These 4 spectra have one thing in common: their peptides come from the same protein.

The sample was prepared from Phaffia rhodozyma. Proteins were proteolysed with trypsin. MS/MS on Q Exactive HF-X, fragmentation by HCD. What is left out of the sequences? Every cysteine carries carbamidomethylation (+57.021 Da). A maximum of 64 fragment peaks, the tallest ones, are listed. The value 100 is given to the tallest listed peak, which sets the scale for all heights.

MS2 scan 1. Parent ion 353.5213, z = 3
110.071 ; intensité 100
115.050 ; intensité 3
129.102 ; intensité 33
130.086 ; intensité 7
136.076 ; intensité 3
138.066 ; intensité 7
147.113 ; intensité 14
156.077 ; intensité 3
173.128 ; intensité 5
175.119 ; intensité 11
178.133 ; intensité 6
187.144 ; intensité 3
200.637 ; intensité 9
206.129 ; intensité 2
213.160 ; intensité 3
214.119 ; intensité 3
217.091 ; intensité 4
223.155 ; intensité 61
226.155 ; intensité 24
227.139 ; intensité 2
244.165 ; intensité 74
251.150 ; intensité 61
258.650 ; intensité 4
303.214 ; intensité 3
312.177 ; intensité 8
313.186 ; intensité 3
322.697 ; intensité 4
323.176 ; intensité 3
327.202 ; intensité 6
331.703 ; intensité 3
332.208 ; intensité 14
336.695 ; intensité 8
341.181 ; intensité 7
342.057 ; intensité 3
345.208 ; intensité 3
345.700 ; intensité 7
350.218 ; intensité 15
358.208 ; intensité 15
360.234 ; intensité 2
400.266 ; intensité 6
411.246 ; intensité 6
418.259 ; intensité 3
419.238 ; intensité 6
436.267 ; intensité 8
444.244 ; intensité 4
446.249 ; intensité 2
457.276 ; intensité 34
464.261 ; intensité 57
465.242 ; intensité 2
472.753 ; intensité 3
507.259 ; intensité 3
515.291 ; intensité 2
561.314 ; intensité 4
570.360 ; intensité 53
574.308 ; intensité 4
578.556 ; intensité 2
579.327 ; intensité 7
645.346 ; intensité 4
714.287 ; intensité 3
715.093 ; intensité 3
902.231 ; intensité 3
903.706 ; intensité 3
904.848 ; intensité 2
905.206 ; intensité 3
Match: NGK(gg)AYVHR (0.99)
Peak labels: 175.119 -> y1 | 312.177 -> y2 | 411.246 -> y3 | 206.129 -> y3²⁺ | 574.308 -> y4 | 645.346 -> y5 | 323.176 -> y5²⁺ | 444.244 -> y6²⁺ | 472.753 -> y7²⁺ | 110.071 -> imm H | 136.076 -> imm Y

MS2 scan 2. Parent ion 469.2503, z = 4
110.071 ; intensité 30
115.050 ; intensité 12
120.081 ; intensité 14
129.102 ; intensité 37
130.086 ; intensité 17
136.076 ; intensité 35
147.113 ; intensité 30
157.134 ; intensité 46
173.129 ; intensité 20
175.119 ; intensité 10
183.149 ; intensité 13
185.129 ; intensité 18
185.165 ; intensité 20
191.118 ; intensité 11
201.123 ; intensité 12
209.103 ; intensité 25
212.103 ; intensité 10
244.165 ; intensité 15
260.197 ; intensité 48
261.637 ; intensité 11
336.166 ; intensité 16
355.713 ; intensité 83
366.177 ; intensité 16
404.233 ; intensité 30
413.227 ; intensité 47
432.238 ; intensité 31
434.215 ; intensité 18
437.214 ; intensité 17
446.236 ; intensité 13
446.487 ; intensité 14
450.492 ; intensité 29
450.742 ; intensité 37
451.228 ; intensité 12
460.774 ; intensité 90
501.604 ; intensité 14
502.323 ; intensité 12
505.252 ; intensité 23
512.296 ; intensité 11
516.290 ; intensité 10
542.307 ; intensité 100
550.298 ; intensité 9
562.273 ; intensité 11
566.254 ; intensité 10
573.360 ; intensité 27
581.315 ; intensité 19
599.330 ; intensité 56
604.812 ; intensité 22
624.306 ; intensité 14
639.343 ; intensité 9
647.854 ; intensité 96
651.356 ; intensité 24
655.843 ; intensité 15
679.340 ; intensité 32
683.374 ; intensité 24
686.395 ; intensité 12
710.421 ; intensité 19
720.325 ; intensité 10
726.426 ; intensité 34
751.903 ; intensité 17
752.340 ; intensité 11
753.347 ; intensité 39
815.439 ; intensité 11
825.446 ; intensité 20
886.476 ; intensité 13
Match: EK(gg)HAPNYIRPPNAPR (0.99)
Peak labels: 175.119 -> y1 | 651.356 -> y6 | 404.233 -> y7²⁺ | 460.774 -> y8²⁺ | 542.307 -> y9²⁺ | 599.330 -> y10²⁺ | 647.854 -> y11²⁺ | 432.238 -> y11³⁺ | 683.374 -> y12²⁺ | 751.903 -> y13²⁺ | 501.604 -> y13³⁺ | 639.343 -> y11-NH3²⁺ | 562.273 -> b4-H2O | 110.071 -> imm H | 136.076 -> imm Y
Looks chimeric with: IDHAIELK, charge 2, m/z 469.77; its peaks: 147.113 -> y1 | 260.197 -> y2 | 366.177 -> b3 | 437.214 -> b4 | 502.323 -> y4 | 550.298 -> b5 | 573.360 -> y5 | 679.340 -> b6 | 710.421 -> y6 | 825.446 -> y7

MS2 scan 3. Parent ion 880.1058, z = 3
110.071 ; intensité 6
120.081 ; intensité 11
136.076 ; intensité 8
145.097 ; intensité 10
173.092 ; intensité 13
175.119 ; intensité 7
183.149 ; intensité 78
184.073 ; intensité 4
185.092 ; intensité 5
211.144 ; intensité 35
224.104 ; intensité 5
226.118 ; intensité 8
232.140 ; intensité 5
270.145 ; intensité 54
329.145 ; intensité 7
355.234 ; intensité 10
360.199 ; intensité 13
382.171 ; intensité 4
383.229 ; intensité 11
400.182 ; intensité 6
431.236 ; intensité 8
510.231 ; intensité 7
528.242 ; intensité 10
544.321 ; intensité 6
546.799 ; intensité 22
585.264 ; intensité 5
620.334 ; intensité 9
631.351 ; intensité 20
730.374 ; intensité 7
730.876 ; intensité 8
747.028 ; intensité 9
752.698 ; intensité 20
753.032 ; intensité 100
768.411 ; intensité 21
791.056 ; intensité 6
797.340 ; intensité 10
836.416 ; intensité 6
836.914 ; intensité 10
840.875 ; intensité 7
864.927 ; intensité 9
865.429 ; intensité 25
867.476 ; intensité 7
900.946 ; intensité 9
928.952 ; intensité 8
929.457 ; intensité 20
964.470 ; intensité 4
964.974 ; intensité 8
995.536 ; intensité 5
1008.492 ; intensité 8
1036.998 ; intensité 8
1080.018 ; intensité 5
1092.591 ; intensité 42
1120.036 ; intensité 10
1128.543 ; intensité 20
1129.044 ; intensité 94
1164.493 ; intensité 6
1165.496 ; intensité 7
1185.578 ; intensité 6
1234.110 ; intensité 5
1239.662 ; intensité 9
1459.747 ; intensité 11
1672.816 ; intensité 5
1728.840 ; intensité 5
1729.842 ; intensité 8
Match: TAPIPSGSAGAGPDGYFPQVHSLAGAGR (0.99)
Peak labels: 175.119 -> y1 | 232.140 -> y2 | 360.199 -> y4 | 431.236 -> y5 | 544.321 -> y6 | 631.351 -> y7 | 768.411 -> y8 | 867.476 -> y9 | 995.536 -> y10 | 1092.591 -> y11 | 546.799 -> y11²⁺ | 1239.662 -> y12 | 620.334 -> y12²⁺ | 1459.747 -> y14 | 730.374 -> y14²⁺ | 836.416 -> y16²⁺ | 1728.840 -> y17 | 864.927 -> y17²⁺ | 928.952 -> y19²⁺ | 964.470 -> y20²⁺ | 1080.018 -> y23²⁺ | 1128.543 -> y24²⁺ | 173.092 -> b2 | 270.145 -> b3 | 383.229 -> b4 | 1120.036 -> y24-NH3²⁺ | 145.097 -> a2 | 355.234 -> a4 | 226.118 -> internal AGP | 329.145 -> internal PSGS | 400.182 -> internal PSGSA | 110.071 -> imm H | 120.081 -> imm F | 136.076 -> imm Y | 730.876 -> y14²⁺ isotope | 836.914 -> y16²⁺ isotope | 964.974 -> y20²⁺ isotope | 1729.842 -> y17 isotope

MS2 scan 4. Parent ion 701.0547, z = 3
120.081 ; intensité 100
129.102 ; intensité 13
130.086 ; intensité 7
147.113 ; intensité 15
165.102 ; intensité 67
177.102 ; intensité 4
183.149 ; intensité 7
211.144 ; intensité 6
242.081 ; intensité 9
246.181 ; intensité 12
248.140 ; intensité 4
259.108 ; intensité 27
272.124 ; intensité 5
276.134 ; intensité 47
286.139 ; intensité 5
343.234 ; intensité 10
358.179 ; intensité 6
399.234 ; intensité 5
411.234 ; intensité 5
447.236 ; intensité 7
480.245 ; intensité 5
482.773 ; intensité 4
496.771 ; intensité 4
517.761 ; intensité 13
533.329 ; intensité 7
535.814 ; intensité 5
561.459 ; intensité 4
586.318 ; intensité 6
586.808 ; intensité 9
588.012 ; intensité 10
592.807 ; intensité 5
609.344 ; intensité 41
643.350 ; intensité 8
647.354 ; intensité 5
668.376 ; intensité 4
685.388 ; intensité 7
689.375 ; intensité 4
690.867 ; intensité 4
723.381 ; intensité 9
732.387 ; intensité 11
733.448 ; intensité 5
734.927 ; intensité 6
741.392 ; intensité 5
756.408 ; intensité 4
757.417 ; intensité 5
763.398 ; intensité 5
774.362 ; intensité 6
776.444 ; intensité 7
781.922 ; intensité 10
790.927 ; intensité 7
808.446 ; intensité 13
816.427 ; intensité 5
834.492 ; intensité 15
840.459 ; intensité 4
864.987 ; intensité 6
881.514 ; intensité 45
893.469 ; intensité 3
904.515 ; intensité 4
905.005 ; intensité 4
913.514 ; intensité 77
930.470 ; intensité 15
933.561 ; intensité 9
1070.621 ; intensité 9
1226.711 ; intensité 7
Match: FQPLM(ox)K(gg)GVHVTSISTVVK (0.99)
Peak labels: 147.113 -> y1 | 246.181 -> y2 | 533.329 -> y5 | 733.448 -> y7 | 834.492 -> y8 | 933.561 -> y9 | 1070.621 -> y10 | 535.814 -> y10²⁺ | 1226.711 -> y12 | 734.927 -> y13²⁺ | 808.446 -> y14²⁺ | 864.987 -> y15²⁺ | 913.514 -> y16²⁺ | 609.344 -> y16³⁺ | 276.134 -> b2 | 129.102 -> y1-H2O | 130.086 -> y1-NH3 | 776.444 -> y14-CH4SO²⁺ | 881.514 -> y16-CH4SO²⁺ | 904.515 -> y16-H2O²⁺ | 905.005 -> y16-NH3²⁺ | 259.108 -> b2-NH3 | 248.140 -> a2 | 183.149 -> internal PL-CO | 211.144 -> internal PL | 358.179 -> internal PLM(ox) | 399.234 -> internal K(gg)GV | 756.408 -> internal PLM(ox)K(gg)GV | 120.081 -> imm F

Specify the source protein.
Thioredoxin binding protein TBP-2/VDUP1 (A0A0F7SMM4).

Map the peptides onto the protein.
FQPLMKGVHVTSISTVVK (321-338), NGKAYVHR (365-372), EKHAPNYIRPPNAPR (373-387), TAPIPSGSAGAGPDGYFPQVHSLAGAGR (412-439).

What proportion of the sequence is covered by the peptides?
The covered part amounts to 69 of 1070 residues (6%).